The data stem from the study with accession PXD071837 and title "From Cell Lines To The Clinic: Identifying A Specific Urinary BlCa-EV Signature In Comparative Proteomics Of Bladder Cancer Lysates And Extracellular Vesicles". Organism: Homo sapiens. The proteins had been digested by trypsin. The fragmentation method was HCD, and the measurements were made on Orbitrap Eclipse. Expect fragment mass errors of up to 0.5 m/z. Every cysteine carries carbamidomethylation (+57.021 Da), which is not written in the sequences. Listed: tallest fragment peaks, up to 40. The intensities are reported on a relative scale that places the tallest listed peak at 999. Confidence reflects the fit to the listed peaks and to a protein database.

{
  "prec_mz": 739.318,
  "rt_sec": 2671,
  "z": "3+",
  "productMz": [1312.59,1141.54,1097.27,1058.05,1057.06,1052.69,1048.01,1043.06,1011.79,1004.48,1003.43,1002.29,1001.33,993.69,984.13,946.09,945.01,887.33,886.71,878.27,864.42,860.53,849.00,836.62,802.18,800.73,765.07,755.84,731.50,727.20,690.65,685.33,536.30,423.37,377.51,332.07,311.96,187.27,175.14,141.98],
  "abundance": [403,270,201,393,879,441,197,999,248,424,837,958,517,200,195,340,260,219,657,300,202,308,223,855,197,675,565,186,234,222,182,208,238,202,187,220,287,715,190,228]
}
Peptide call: LTDDTAAESGDHGSSSFSEFR
Est. probability: 90%
Modified residues: none | Calculated monoisotopic mass: 2214.9301 Da | Explained intensity: 27% | Cleavages seen: 7 of 20 | Source protein: E3 ubiquitin-protein ligase RNFT1 (RNFT1, Q5M7Z0) | Location: 125-145 | Organism: Homo sapiens | Order not fixed by the main ion series: L1-T2, T5-A6, E8-S9, G10-S16, F17-F20
Peak annotations: y1+ 175.14; a2+ 187.27; y5+ 685.33; y14-H2O++ 755.84; y14++ 765.07; y15++ 800.73; y17++ 886.71; y19++ 1001.33; y12+ 1312.59